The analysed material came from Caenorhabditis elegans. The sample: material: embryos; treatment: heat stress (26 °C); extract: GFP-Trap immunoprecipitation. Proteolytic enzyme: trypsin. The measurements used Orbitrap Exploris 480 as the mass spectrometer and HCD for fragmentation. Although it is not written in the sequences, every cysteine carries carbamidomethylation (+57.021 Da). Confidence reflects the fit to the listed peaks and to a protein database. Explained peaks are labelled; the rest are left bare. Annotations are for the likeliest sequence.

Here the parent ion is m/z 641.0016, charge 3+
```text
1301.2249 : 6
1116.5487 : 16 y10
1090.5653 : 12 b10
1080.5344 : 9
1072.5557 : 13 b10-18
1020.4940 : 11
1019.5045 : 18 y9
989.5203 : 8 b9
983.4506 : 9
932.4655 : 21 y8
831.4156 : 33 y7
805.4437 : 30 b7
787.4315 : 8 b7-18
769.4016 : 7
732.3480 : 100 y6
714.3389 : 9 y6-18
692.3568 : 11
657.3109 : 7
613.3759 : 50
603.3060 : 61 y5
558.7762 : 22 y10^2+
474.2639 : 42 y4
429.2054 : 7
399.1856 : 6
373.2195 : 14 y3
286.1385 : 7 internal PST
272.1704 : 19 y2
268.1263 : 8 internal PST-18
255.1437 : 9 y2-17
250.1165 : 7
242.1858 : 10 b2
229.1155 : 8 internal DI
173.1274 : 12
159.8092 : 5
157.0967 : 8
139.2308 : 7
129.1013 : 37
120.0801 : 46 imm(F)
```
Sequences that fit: {"LKTDISFPSTVEETTPR": "98%"}
Calculated mass: 1919.9840 Da; Matched intensity: 72%; Bond coverage: 10 of 16; Organism: Caenorhabditis elegans; Observed mass: 1919.983 Da